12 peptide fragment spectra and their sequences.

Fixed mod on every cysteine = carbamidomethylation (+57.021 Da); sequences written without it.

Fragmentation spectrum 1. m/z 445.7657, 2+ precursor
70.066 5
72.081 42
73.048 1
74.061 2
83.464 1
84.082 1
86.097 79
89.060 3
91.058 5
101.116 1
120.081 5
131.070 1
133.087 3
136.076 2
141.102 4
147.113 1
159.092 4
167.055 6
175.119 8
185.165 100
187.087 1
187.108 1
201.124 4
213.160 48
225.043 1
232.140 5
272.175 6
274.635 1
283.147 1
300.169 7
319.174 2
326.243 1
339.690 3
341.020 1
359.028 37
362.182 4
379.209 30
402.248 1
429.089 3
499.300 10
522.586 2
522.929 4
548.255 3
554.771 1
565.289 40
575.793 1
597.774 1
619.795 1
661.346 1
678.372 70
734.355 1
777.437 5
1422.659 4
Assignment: LVLWFGR
Certainty: confident
Cleavages seen: 6 of 6
Neutral mass: 889.517 Da
Peak labels: 175.119 y1, 232.140 y2, 379.209 y3, 565.289 y4, 283.147 y4++, 678.372 y5, 339.690 y5++, 777.437 y6, 213.160 b2, 326.243 b3, 362.182 y3-NH3, 548.255 y4-NH3, 274.635 y4-NH3++, 661.346 y5-NH3, 185.165 a2, 272.175 LW-CO internal, 300.169 LW internal, 72.081 Imm-V, 86.097 Imm-L/I, 120.081 Imm-F, 159.092 Imm-W

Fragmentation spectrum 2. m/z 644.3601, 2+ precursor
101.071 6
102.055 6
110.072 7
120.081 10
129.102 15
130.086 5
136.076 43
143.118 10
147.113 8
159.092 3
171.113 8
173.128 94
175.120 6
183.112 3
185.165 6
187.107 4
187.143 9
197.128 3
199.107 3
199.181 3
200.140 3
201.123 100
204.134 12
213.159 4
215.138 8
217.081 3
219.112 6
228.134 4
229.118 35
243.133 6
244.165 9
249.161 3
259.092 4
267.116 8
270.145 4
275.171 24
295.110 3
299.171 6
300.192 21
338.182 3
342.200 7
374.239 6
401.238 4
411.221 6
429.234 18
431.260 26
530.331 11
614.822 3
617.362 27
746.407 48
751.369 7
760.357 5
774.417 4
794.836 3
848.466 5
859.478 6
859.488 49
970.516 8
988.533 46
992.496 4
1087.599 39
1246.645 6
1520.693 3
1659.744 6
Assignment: SIVEIESVGVAGK
Certainty: confident
Cleavages seen: 11 of 12
Neutral mass: 1286.706 Da
Peak labels: 147.113 y1, 204.134 y2, 275.171 y3, 374.239 y4, 431.260 y5, 530.331 y6, 617.362 y7, 746.407 y8, 859.488 y9, 988.533 y10, 1087.599 y11, 201.123 b2, 300.192 b3, 429.234 b4, 129.102 y1-H2O, 130.086 y1-NH3, 187.107 y2-NH3, 970.516 y10-H2O, 183.112 b2-H2O, 411.221 b4-H2O, 173.128 a2, 401.238 a4, 143.118 VA-CO internal, 171.113 VA internal, 185.165 IV-CO internal, 213.159 IV internal, 215.138 EI-CO internal, 217.081 ES internal, 228.134 GVA internal, 229.118 VE internal, 243.133 EI internal, 342.200 IVE internal, 102.055 Imm-E

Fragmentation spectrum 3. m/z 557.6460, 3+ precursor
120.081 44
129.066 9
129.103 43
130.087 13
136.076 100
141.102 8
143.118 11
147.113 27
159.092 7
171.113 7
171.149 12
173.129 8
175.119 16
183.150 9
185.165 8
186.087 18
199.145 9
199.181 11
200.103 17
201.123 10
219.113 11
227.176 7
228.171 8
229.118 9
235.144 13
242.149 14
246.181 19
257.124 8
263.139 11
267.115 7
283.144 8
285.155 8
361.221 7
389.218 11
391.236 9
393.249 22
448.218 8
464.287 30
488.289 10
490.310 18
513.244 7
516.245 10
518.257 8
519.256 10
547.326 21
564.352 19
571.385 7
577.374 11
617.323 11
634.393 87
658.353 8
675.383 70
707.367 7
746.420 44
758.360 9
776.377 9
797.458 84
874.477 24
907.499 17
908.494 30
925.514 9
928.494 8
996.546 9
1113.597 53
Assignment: KVYVGQAQYGIAFVK
Certainty: confident
Cleavages seen: 13 of 14
Neutral mass: 1669.916 Da
Peak labels: 147.113 y1, 246.181 y2, 393.249 y3, 464.287 y4, 577.374 y5, 634.393 y6, 797.458 y7, 925.514 y8, 996.546 y9, 228.171 b2, 391.236 b3, 490.310 b4, 547.326 b5, 675.383 b6, 746.420 b7, 874.477 b8, 129.103 y1-H2O, 130.087 y1-NH3, 908.494 y8-NH3, 658.353 b6-NH3, 143.118 GI-CO internal, 171.113 GI internal, 186.087 GQ internal, 200.103 QA internal, 219.113 AF internal, 235.144 VY-CO internal, 242.149 GIA internal, 257.124 GQA internal, 263.139 VY internal, 285.155 VGQ internal, 389.218 GIAF internal, 448.218 YVGQ internal, 120.081 Imm-F, 136.076 Imm-Y

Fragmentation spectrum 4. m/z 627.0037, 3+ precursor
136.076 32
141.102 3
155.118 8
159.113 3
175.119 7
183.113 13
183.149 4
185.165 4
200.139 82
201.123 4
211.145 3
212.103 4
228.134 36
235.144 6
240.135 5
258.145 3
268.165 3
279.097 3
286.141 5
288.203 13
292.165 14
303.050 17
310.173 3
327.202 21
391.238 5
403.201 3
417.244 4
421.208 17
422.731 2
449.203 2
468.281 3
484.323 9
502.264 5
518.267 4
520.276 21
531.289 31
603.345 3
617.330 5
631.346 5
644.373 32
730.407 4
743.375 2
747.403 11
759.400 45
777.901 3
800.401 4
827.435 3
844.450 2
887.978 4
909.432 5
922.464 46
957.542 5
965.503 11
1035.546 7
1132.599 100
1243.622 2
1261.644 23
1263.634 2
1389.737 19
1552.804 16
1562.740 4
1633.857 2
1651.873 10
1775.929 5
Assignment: NLVYKEPLYDINELR
Certainty: confident
Cleavages seen: 13 of 14
Neutral mass: 1877.989 Da
Peak labels: 175.119 y1, 288.203 y2, 417.244 y3, 531.289 y4, 644.373 y5, 759.400 y6, 922.464 y7, 1035.546 y8, 1132.599 y9, 1261.644 y10, 1389.737 y11, 1552.804 y12, 1651.873 y13, 228.134 b2, 327.202 b3, 747.403 b6, 844.450 b7, 422.731 b7++, 957.542 b8, 1243.622 y10-H2O, 1633.857 y13-H2O, 310.173 b3-NH3, 827.435 b7-NH3, 200.139 a2, 183.149 PL-CO internal, 211.145 PL internal, 240.135 KE-H2O internal, 258.145 KE internal, 279.097 YD internal, 292.165 YK internal, 403.201 YKE-H2O internal, 421.208 YKE internal, 468.281 KEPL internal, 520.276 VYKE internal, 136.076 Imm-Y

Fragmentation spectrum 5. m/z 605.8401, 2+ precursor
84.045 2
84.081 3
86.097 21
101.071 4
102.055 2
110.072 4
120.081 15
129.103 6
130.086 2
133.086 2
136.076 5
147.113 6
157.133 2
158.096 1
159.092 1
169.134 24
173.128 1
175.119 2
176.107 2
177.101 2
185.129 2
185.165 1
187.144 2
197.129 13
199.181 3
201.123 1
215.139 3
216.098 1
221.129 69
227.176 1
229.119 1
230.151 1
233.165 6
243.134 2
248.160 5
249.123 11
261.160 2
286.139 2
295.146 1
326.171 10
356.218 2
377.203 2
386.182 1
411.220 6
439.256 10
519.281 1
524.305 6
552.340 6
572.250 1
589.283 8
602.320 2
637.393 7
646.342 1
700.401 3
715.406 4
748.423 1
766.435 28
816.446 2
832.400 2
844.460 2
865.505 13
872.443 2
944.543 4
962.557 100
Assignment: TFPVEILYTK
Certainty: confident
Cleavages seen: 8 of 9
Neutral mass: 1209.666 Da
Peak labels: 147.113 y1, 248.160 y2, 411.220 y3, 524.305 y4, 637.393 y5, 766.435 y6, 865.505 y7, 962.557 y8, 249.123 b2, 129.103 y1-H2O, 130.086 y1-NH3, 230.151 y2-H2O, 748.423 y6-H2O, 944.543 y8-H2O, 221.129 a2, 169.134 PV-CO internal, 197.129 PV internal, 199.181 IL-CO internal, 201.123 VE-CO internal, 215.139 EI-CO internal, 227.176 IL internal, 229.119 VE internal, 243.134 EI internal, 326.171 PVE internal, 356.218 EIL internal, 439.256 PVEI internal, 519.281 EILY internal, 552.340 PVEIL internal, 715.406 PVEILY internal, 84.045 Imm-E-H2O, 84.081 Imm-K-NH3, 86.097 Imm-L/I, 102.055 Imm-E, 120.081 Imm-F, 136.076 Imm-Y

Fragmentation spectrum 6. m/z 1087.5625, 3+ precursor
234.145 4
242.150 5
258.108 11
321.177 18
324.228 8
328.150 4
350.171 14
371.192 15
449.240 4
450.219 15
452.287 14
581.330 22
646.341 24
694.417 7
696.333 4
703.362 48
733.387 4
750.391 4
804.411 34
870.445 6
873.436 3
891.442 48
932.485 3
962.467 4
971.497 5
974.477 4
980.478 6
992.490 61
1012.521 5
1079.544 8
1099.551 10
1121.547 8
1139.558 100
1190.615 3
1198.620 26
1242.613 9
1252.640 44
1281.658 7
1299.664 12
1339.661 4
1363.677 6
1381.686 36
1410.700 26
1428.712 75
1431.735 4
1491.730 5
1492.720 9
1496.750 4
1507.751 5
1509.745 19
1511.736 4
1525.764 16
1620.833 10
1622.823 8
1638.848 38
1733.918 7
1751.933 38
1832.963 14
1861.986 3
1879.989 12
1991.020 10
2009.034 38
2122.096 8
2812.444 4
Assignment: SVYVGNIHTQVTEPLLQEIFTSTGPVESSK
Certainty: confident
Cleavages seen: 23 of 29
Neutral mass: 3259.666 Da
Peak labels: 234.145 y2, 321.177 y3, 450.219 y4, 646.341 y6, 703.362 y7, 804.411 y8, 891.442 y9, 992.490 y10, 1139.558 y11, 1252.640 y12, 1381.686 y13, 1509.745 y14, 1622.823 y15, 1832.963 y17, 2812.444 y26, 350.171 b3, 449.240 b4, 733.387 b7, 870.445 b8, 971.497 b9, 1099.551 b10, 1198.620 b11, 1299.664 b12, 1428.712 b13, 1525.764 b14, 1638.848 b15, 1751.933 b16, 1879.989 b17, 2009.034 b18, 873.436 y9-H2O, 974.477 y10-H2O, 1121.547 y11-H2O, 1363.677 y13-H2O, 1491.730 y14-H2O, 1492.720 y14-NH3, 1281.658 b12-H2O, 1410.700 b13-H2O, 1507.751 b14-H2O, 1620.833 b15-H2O, 1733.918 b16-H2O, 1861.986 b17-H2O, 1991.020 b18-H2O, 242.150 LQ internal, 258.108 QE internal, 324.228 PLL internal, 328.150 TEP internal, 371.192 LQE internal, 452.287 PLLQ internal, 581.330 PLLQE internal, 694.417 PLLQEI internal

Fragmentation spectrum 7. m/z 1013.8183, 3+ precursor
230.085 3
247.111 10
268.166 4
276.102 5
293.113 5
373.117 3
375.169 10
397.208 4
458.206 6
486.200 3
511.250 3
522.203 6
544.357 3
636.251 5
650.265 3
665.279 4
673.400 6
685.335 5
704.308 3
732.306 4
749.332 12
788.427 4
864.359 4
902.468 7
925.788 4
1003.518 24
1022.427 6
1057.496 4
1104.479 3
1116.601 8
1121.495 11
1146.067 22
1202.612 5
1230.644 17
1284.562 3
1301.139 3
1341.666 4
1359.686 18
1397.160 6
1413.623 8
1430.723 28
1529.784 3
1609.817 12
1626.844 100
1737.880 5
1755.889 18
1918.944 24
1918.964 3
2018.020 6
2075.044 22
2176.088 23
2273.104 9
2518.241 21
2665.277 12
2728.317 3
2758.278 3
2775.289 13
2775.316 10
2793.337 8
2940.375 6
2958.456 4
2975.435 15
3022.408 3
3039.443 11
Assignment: VM[Oxidation]QM[Oxidation]NIDTGVYEPVAENITNDEQLKR
Certainty: confident
Cleavages seen: 22 of 25
Neutral mass: 3038.433 Da
Peak labels: 544.357 y4, 673.400 y5, 788.427 y6, 902.468 y7, 1003.518 y8, 1116.601 y9, 1230.644 y10, 1359.686 y11, 1430.723 y12, 1529.784 y13, 1626.844 y14, 1755.889 y15, 1918.944 y16, 2018.020 y17, 2075.044 y18, 2176.088 y19, 1146.067 y20++, 1202.612 y21++, 2518.241 y22, 2665.277 y23, 2793.337 y24, 1397.160 y24++, 2940.375 y25, 247.111 b2, 375.169 b3, 522.203 b4, 636.251 b5, 749.332 b6, 864.359 b7, 1022.427 b9, 1121.495 b10, 1284.562 b11, 1341.666 y11-H2O, 1609.817 y14-NH3, 1737.880 y15-H2O, 2273.104 y20-H2O, 2775.316 y24-H2O, 458.206 b4-CH4SO, 685.335 b6-CH4SO, 732.306 b6-NH3, 1057.496 b10-CH4SO, 1104.479 b10-NH3, 3039.443 precursor, 268.166 PVA internal, 276.102 M[Oxidation]Q internal, 293.113 YE internal, 397.208 EPVA internal, 511.250 PVAEN internal

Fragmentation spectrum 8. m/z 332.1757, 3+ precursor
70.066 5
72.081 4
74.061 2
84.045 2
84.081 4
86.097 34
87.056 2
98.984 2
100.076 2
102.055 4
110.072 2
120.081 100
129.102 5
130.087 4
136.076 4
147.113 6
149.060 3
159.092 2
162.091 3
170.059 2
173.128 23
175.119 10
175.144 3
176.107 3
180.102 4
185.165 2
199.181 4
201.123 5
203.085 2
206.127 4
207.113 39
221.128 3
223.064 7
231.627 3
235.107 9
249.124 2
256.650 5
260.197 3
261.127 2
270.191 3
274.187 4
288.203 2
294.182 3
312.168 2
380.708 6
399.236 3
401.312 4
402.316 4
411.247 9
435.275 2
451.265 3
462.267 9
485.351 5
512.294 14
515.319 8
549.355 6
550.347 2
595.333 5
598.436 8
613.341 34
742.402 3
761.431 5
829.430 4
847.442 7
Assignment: FSFTTHVR
Certainty: confident
Cleavages seen: 7 of 7
Neutral mass: 993.505 Da
Peak labels: 175.119 y1, 274.187 y2, 411.247 y3, 206.127 y3++, 512.294 y4, 256.650 y4++, 613.341 y5, 380.708 y6++, 847.442 y7, 235.107 b2, 595.333 y5-H2O, 742.402 y6-H2O, 829.430 y7-H2O, 207.113 a2, 221.128 FT-CO internal, 249.124 FT internal, 72.081 Imm-V, 74.061 Imm-T, 110.072 Imm-H, 120.081 Imm-F

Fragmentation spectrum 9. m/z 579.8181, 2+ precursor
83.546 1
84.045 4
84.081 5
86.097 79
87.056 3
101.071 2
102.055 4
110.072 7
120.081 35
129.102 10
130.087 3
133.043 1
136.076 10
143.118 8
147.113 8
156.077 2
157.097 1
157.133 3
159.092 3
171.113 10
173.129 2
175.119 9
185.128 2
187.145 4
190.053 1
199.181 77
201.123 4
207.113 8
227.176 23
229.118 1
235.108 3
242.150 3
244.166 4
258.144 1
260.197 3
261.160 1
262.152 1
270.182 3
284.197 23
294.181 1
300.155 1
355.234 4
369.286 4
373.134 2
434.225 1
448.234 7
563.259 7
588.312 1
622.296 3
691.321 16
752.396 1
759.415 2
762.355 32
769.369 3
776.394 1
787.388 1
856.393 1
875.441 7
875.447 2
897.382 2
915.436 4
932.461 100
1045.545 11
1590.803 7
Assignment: IIGLAQDCLR
Certainty: confident
Cleavages seen: 8 of 9
Neutral mass: 1157.622 Da
Peak labels: 175.119 y1, 448.234 y3, 563.259 y4, 691.321 y5, 762.355 y6, 875.441 y7, 932.461 y8, 1045.545 y9, 227.176 b2, 284.197 b3, 915.436 y8-NH3, 199.181 a2, 143.118 IG-CO internal, 157.133 LA-CO internal, 171.113 IG internal, 185.128 LA internal, 242.150 GLA internal, 355.234 IGLA internal, 84.045 Imm-Q-NH3, 86.097 Imm-L/I, 101.071 Imm-Q, 133.043 Imm-C(cam)

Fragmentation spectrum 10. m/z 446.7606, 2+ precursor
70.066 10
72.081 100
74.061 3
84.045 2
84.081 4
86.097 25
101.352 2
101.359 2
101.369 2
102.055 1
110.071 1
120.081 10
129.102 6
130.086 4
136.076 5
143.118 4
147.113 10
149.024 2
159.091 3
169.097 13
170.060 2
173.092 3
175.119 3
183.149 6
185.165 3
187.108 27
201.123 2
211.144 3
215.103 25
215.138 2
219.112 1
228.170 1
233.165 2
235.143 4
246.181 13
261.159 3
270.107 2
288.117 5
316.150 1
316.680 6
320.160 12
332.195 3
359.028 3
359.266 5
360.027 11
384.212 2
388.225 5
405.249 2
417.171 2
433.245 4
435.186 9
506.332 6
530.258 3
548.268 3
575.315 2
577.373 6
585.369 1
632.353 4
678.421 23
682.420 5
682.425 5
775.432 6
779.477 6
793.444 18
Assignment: VDTAFIVK
Certainty: confident
Cleavages seen: 7 of 7
Neutral mass: 891.507 Da
Peak labels: 147.113 y1, 246.181 y2, 359.266 y3, 506.332 y4, 577.373 y5, 678.421 y6, 793.444 y7, 215.103 b2, 316.150 b3, 129.102 y1-H2O, 130.086 y1-NH3, 228.170 y2-H2O, 775.432 y7-H2O, 388.225 y7-H2O++, 187.108 a2, 173.092 TA internal, 219.112 AF internal, 233.165 FI-CO internal, 261.159 FI internal, 270.107 DTA-H2O internal, 288.117 DTA internal, 320.160 TAF internal, 332.195 AFI internal, 433.245 TAFI internal, 435.186 DTAF internal, 72.081 Imm-V, 74.061 Imm-T, 84.081 Imm-K-NH3, 86.097 Imm-L/I, 120.081 Imm-F

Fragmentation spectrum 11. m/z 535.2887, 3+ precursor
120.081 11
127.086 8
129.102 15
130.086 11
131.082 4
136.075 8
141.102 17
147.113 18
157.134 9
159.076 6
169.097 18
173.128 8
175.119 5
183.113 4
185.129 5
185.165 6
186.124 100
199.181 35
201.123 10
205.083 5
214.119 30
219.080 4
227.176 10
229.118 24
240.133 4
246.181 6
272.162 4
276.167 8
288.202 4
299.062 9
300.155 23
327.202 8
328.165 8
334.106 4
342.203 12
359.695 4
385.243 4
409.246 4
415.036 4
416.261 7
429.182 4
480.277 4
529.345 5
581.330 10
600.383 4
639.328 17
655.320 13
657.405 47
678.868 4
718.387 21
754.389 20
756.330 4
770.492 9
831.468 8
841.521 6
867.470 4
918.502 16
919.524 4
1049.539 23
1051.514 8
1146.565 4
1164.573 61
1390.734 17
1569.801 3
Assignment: NVLIDMSIHTAYVK
Certainty: confident
Cleavages seen: 12 of 13
Neutral mass: 1602.844 Da
Peak labels: 147.113 y1, 246.181 y2, 409.246 y3, 480.277 y4, 581.330 y5, 718.387 y6, 359.695 y6++, 831.468 y7, 918.502 y8, 1049.539 y9, 1164.573 y10, 639.328 y11++, 1390.734 y12, 214.119 b2, 327.202 b3, 129.102 y1-H2O, 130.086 y1-NH3, 1146.565 y10-H2O, 186.124 a2, 173.128 SI-CO internal, 183.113 SI-H2O internal, 199.181 LI-CO internal, 201.123 SI internal, 219.080 MS internal, 227.176 LI internal, 229.118 ID internal, 334.106 DMS internal, 342.203 LID internal, 136.075 Imm-Y

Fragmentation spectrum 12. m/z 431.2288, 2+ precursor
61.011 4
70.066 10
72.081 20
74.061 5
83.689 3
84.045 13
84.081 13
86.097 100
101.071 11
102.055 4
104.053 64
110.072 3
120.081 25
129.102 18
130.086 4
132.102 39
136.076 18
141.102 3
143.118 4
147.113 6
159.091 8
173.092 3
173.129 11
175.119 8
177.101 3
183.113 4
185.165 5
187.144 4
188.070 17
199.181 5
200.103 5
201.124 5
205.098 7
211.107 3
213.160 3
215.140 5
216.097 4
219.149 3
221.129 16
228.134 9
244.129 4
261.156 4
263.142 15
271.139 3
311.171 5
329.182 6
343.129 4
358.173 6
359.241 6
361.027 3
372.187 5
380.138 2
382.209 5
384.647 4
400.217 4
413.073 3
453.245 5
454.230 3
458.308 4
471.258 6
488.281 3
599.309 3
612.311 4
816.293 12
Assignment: LNTAAQML
Certainty: confident
Cleavages seen: 6 of 7
Neutral mass: 860.443 Da
Peak labels: 132.102 y1, 263.142 y2, 228.134 b2, 329.182 b3, 400.217 b4, 471.258 b5, 599.309 b6, 211.107 b2-NH3, 311.171 b3-H2O, 382.209 b4-H2O, 453.245 b5-H2O, 454.230 b5-NH3, 173.092 TA internal, 200.103 AQ internal, 216.097 NT internal, 244.129 TAA internal, 271.139 AAQ internal, 358.173 NTAA internal, 372.187 TAAQ internal, 74.061 Imm-T, 84.045 Imm-Q-NH3, 86.097 Imm-L/I, 101.071 Imm-Q, 104.053 Imm-M

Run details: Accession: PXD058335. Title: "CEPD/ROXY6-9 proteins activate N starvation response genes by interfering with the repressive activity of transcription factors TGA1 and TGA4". Species of origin: Arabidopsis thaliana. Proteolysis was carried out with trypsin. The instrument was Q Exactive HF. Peaks come from MaxQuant's processed lists, in which most multiply charged fragments are given as 1+.